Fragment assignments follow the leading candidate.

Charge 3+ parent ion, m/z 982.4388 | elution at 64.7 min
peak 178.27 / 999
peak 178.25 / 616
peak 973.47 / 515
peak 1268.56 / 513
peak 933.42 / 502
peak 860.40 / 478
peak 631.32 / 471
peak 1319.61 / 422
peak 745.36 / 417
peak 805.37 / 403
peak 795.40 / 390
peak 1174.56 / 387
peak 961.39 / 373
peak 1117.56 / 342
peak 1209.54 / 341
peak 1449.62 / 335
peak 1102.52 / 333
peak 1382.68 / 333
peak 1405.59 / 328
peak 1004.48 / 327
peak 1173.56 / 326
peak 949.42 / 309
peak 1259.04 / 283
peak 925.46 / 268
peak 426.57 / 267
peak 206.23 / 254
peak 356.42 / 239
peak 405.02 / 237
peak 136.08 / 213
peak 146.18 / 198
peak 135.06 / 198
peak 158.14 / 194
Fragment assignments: y5 631.32; y6 745.36; y7 860.40; y8 973.47; y9 1102.52; y10 1173.56; b8 795.40; b13 1268.56; y10 isotope 1174.56
Likeliest peptide: ASHLGSELGGTEELC(cam)C(cam)AAELDNPMQQK (90%)
Calculated mass: 2944.3001 Da
Mass error: -1.9 ppm
Intensity explained: 32%
Bonds covered: 8 of 26
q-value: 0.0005
Precursor neutral mass: 2944.295 Da
Order not shown by the fragments: A1-L8, G9-E13, L14-A17, P23-K27

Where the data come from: Origin (species): Mus musculus. Conditions of this sample: material: kidney; time: adult; extract: 80S ribosome (monosome) proteins. Digest: trypsin. Fragmentation: HCD; instrument: Orbitrap Fusion Lumos.